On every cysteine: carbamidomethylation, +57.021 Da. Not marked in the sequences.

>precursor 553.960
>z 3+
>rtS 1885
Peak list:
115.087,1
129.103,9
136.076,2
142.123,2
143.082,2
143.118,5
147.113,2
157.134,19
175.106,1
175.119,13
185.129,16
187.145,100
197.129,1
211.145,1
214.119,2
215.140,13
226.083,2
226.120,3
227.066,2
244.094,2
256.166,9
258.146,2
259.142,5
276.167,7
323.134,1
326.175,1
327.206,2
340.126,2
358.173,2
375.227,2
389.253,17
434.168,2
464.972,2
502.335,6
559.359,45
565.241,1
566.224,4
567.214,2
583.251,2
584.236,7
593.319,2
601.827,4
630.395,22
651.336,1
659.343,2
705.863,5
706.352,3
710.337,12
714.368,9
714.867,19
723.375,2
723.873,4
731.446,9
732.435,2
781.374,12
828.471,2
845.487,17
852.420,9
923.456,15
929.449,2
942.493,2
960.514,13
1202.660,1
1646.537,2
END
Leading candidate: TIQDNKDNTAGILTR
Conf.: 99%
Modifications: none; Explained intensity: 64%; Backbone bonds with an ion: 12 of 14; From protein: Cadherin-6 (CDH6, P55285); Residues whose order the peaks leave open: T1-I2, N5-K6
Annotation: 175.119: y(1) +R; 276.167: y(2) +T; 389.253: y(3) +L; 502.335: y(4) +I; 559.359: y(5) +G; 630.395: y(6) +A; 731.446: y(7) +T; 845.487: y(8) +N; 960.514: y(9) +D; 1202.660: y(11) +NK; 601.827: y(11)(2+); 659.343: y(12)(2+) +D; 723.375: y(13)(2+) +Q; 215.140: b(2) +TI; 259.142: y(2)-NH3; 942.493: y(9)-H2O; 593.319: y(11)-NH3(2+); 714.368: y(13)-H2O(2+); 714.867: y(13)-NH3(2+); 197.129: b(2)-H2O; 326.175: b(3)-NH3; 187.145: a(2); 244.094: int. QD; 358.173: int. DNK

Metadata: Sample source (organism): Homo sapiens. Note that fragmentation was by HCD.